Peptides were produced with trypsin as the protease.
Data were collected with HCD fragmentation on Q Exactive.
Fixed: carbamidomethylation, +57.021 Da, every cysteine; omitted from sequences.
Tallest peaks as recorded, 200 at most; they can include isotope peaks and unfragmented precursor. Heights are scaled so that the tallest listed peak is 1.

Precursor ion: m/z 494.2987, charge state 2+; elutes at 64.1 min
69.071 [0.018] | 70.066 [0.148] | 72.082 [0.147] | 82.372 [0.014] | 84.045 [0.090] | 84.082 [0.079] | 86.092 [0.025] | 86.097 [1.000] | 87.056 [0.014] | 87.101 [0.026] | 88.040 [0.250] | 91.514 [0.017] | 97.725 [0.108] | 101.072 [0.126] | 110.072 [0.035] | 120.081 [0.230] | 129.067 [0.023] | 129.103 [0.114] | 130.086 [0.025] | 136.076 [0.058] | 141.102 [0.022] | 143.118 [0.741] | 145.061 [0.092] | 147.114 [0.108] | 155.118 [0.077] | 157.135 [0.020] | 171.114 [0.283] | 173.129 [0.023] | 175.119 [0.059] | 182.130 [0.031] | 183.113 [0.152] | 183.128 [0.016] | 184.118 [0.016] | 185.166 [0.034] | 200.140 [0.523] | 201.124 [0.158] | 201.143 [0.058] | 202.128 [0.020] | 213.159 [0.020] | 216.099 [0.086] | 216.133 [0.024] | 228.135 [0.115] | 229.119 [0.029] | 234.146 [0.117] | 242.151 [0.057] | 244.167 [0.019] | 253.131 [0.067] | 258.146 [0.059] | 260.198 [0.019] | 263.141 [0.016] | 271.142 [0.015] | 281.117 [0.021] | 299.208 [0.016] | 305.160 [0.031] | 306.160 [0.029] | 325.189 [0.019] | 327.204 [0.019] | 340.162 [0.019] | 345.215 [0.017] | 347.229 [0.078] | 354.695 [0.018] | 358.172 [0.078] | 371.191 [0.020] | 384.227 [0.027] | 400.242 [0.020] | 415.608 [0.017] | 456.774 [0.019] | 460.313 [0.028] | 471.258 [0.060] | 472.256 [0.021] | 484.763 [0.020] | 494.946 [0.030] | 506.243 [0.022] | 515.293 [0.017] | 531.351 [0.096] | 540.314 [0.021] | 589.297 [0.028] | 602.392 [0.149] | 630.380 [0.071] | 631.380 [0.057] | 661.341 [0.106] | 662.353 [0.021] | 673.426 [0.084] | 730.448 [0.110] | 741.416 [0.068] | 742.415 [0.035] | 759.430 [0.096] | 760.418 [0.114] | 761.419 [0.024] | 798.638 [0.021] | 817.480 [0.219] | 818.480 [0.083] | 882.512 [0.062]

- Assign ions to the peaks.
  * 147.114 = y1
* 234.146 = y2
* 347.229 = y3
* 460.313 = y4
* 531.351 = y5
* 602.392 = y6
* 673.426 = y7
* 730.448 = y8
* 817.480 = y9
* 171.114 = b2
* 258.146 = b3
* 129.103 = y1-H2O
* 130.086 = y1-NH3
* 216.133 = y2-H2O
* 400.242 = y9-H2O(2+)
* 143.118 = a2
* 101.072 = GA-CO internal
* 129.067 = GA internal
* 145.061 = SG internal
* 173.129 = LS-CO internal
* 183.113 = LS-H2O internal
* 201.124 = LS internal
* 216.099 = SGA internal
* 271.142 = GAAA internal
* 327.204 = AAAI internal
* 84.082 = immonium K-NH3
* 86.097 = immonium L/I
* 87.101 = immonium L/I 13C
* 184.118 = LS-H2O internal 13C
* 202.128 = LS internal 13C
* 818.480 = y9 13C

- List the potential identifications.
  GLSGAAAIISK
P(correct): 0.99

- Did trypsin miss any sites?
  None were missed.

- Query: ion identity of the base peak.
  At m/z 86.097 the ion is immonium L/I, which denotes the immonium ion of leucine or isoleucine.

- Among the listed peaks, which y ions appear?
  y1, y2, y3, y4, y5, y6, y7, y8 and y9.